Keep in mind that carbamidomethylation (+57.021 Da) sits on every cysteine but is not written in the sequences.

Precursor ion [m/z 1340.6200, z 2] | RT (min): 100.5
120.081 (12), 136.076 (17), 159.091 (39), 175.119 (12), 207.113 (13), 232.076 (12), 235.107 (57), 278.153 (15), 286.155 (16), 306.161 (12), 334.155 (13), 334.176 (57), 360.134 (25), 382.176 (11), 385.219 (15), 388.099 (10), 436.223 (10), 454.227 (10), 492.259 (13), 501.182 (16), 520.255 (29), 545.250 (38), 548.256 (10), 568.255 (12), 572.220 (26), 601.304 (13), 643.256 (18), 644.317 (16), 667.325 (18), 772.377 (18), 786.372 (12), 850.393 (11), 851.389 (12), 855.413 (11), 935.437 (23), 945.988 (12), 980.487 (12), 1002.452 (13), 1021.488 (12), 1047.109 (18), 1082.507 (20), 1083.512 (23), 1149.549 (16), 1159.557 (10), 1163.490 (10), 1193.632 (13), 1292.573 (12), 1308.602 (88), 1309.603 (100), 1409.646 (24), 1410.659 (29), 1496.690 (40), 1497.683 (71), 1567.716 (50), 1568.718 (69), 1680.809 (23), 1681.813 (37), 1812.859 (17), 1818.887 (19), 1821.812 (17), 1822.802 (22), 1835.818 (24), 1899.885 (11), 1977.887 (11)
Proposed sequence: YAVWFGGSMLASTPEFYQVCHTK with an M+1 precursor, probability 20%; or YAVWFGGSMLASTPEFYQ(+0.98)VCHTK, probability 5%
The extra dalton could be deamidation or an isotope peak.
Fragment matches under the best match: 385.219 -> y3 | 545.250 -> y4 | 644.317 -> y5 | 772.377 -> y6 | 935.437 -> y7 | 1082.507 -> y8 | 1308.602 -> y10 | 1409.646 -> y11 | 1496.690 -> y12 | 1567.716 -> y13 | 1680.809 -> y14 | 235.107 -> b2 | 334.176 -> b3 | 520.255 -> b4 | 667.325 -> b5 | 850.393 -> b8-18 | 207.113 -> a2 | 492.259 -> a4 | 286.155 -> int(VW) | 306.161 -> int(WF-28) | 334.155 -> int(WF) | 120.081 -> imm(F) | 136.076 -> imm(Y) | 159.091 -> imm(W) | 851.389 -> b8-18 13C | 1083.512 -> y8 13C | 1309.603 -> y10 13C | 1410.659 -> y11 13C | 1497.683 -> y12 13C | 1568.718 -> y13 13C | 1681.813 -> y14 13C

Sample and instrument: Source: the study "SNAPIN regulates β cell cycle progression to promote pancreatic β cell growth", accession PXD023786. Sample from Mus musculus. Anti-Flag immunoprecipitation eluates from Min6 cells were reduced with DTT, alkylated with iodoacetamide, digested with trypsin on 10 kDa filters (FASP), desalted on StageTips, and analysed by shotgun LC-MS/MS on an Orbitrap Fusion Lumos. Experimental condition: strain: Min6; material: pancreatic beta cell line cells; treatment: anti-Flag pull-down; extract: Flag immunoprecipitation eluate. The digestion used trypsin. Acquisition details: instrument Orbitrap Fusion Lumos, fragmentation HCD.